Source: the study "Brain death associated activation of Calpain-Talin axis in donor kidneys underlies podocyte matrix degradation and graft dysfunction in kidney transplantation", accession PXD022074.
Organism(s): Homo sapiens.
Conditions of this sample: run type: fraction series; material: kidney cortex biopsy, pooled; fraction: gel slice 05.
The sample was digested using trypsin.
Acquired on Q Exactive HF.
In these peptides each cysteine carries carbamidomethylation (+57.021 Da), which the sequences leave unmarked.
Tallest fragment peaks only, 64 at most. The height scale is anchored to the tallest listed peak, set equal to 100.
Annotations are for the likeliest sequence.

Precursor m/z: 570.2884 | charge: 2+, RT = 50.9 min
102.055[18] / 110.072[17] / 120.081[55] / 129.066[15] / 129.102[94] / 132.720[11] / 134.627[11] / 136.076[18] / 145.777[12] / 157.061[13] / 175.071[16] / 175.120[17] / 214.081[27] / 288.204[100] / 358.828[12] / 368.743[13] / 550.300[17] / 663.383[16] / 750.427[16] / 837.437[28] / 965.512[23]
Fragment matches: {"175.12": "y1 +R", "288.20": "y2 +L", "550.30": "y4 +FD", "663.38": "y5 +I", "837.44": "y7 +SS", "965.51": "y9 +GA", "175.07": "b2 +SS", "157.06": "b2-18", "214.08": "b3-18", "129.07": "GA internal", "120.08": "imm(F)"}
Best candidate: SSGASSIFDLR (0.99)
Molecular formula: C48H78N14O18
Theoretical neutral mass: 1138.5619 Da
Precursor error: +0.3 ppm
Explained intensity: 60%
Backbone bonds with an ion: 6 of 10
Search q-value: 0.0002
Source protein: Dedicator of cytokinesis protein 6 (DOCK6, Q96HP0)
Residues: 185-195
Measured neutral mass: 1138.562 Da